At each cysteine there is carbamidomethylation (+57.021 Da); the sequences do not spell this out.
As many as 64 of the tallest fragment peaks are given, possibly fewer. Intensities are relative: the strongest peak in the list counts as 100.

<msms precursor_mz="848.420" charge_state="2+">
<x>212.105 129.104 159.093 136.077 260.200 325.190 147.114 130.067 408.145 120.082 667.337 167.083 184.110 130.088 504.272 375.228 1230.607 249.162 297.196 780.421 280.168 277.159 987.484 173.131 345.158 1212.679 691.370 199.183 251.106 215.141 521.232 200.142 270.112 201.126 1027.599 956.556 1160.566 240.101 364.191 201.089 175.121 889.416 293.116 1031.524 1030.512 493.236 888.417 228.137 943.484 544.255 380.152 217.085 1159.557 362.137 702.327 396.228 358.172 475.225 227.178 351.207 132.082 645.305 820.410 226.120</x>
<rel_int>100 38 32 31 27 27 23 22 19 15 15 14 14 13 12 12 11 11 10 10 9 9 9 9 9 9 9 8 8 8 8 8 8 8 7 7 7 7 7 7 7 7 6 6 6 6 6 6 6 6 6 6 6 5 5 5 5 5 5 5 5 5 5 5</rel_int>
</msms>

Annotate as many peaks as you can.
147.11,y1
260.20,y2
375.23,y3
504.27,y4
667.34,y5
780.42,y6
943.48,y7
1030.51,y8
1159.56,y9
1230.61,y10
129.10,y1-H2O
130.09,y1-NH3
325.19,a3
362.14,int ESY-H2O
364.19,int SYL
380.15,int ESY
396.23,int PNIA
408.15,int YED
493.24,int ESYL
521.23,int LYED
136.08,Y immonium
1031.52,y8 M+1
1160.57,y9 M+1

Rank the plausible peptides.
(+42.01)-VPNIAESYLYEDIK, very high, 99%

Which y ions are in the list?
y1, y2, y3, y4, y5, y6, y7, y8, y9 and y10.

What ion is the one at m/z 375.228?
That's y3 at m/z 375.228, in other words the last 3 residues (DIK), charge 1+.